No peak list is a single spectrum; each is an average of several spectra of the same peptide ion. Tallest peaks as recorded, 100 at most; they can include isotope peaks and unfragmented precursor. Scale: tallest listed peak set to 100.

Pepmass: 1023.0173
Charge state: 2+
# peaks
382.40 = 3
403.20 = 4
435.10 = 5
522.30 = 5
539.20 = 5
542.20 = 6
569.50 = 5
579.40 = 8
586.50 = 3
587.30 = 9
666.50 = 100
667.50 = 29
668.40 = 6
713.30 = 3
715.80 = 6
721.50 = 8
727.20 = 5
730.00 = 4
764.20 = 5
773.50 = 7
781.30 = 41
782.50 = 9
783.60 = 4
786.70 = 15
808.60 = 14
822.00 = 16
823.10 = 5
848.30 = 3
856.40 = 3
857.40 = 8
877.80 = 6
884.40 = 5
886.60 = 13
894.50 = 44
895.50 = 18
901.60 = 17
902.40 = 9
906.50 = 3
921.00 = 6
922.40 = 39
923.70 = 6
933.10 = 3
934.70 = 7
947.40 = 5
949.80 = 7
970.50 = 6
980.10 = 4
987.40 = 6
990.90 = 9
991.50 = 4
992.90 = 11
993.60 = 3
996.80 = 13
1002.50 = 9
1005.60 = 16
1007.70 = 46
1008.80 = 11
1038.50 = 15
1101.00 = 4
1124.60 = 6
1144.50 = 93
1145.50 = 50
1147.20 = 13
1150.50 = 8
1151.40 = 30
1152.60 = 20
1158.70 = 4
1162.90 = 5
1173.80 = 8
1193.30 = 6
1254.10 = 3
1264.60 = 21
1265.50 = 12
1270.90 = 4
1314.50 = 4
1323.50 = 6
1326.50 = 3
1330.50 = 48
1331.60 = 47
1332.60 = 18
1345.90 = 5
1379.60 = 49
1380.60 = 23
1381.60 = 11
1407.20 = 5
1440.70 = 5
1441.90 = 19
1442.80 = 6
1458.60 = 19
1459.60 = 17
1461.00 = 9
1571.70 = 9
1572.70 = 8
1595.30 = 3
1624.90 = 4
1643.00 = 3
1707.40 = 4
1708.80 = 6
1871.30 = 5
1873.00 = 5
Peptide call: AMAEALQWHLLDSGAIYR
Conf.: 0.99
Mods: none
Formula: C92H141N25O26S
Calculated mass: 2044.0200 Da
Share of listed intensity explained: 70%
Bonds covered: 14 of 17
Protein match: Cytidylate kinase (cmk, P0A6I0)
Order not fixed by the main ion series: A15-R18
Peak assignments:
mz,ion
522.30,y4
579.40,y5
666.50,y6
781.30,y7
894.50,y8
1007.70,y9
1144.50,y10
1330.50,y11
1458.60,y12
730.00,y12++
1571.70,y13
786.70,y13++
1643.00,y14
822.00,y14++
886.60,y15++
922.40,y16++
987.40,y17++
403.20,b4
587.30,b6
901.60,b8
1038.50,b9
1151.40,b10
1264.60,b11
1379.60,b12
764.20,y7-NH3
1440.70,y12-H2O
1624.90,y14-H2O
884.40,b8-NH3
667.50,y6 isotope
895.50,y8 isotope
902.40,b8 isotope
1008.80,y9 isotope
1145.50,y10 isotope
1152.60,b10 isotope
1265.50,b11 isotope
1331.60,y11 isotope
1380.60,b12 isotope
1459.60,y12 isotope
1572.70,y13 isotope

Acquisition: The sample derives from Escherichia coli. MS/MS fragmentation: CID. Fragment masses are of low resolution, good to about 0.5 m/z.